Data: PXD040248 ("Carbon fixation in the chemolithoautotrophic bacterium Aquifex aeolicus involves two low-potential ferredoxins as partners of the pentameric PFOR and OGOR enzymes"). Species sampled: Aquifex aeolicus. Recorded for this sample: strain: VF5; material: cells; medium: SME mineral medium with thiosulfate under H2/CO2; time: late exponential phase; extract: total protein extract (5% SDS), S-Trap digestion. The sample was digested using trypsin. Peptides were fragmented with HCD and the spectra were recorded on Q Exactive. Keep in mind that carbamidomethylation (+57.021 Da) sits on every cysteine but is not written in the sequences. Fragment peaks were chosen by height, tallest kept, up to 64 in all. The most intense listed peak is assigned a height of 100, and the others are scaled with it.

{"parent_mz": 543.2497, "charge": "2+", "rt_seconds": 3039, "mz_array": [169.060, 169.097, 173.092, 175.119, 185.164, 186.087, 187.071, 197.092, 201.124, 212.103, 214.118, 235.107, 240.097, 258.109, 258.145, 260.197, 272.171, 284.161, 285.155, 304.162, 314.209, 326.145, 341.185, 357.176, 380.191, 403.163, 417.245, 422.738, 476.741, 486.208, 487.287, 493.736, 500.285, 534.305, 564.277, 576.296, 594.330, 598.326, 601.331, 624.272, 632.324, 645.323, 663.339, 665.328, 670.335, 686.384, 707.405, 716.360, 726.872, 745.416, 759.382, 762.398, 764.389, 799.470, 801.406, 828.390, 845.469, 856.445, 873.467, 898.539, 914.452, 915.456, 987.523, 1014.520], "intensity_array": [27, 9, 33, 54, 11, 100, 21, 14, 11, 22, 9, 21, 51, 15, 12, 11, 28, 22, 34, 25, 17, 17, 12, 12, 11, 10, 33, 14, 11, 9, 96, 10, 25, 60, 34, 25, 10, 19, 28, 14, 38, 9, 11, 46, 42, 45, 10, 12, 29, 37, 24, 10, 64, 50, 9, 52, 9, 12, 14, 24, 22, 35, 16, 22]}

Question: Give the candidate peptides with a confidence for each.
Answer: EQYTM[Oxidation]IER
Match probability: 99%
Also possible: n/a

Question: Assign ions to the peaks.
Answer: 764.389 -> y6-CH4SO, 175.119 -> y1, 828.390 -> y6, 240.097 -> b2-H2O, 665.328 -> y5, 564.277 -> y4, 417.245 -> y3, 601.331 -> y5-CH4SO, 500.285 -> y4-CH4SO, 304.162 -> y2, 258.109 -> b2, 403.163 -> b3-H2O

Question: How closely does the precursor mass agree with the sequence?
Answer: m/z (calc) = 543.2502; error = -1.0 ppm.

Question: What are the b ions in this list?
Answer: b2.

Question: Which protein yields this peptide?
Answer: Small ribosomal subunit protein uS7A (rpsG1, O67690), residues 116 to 123.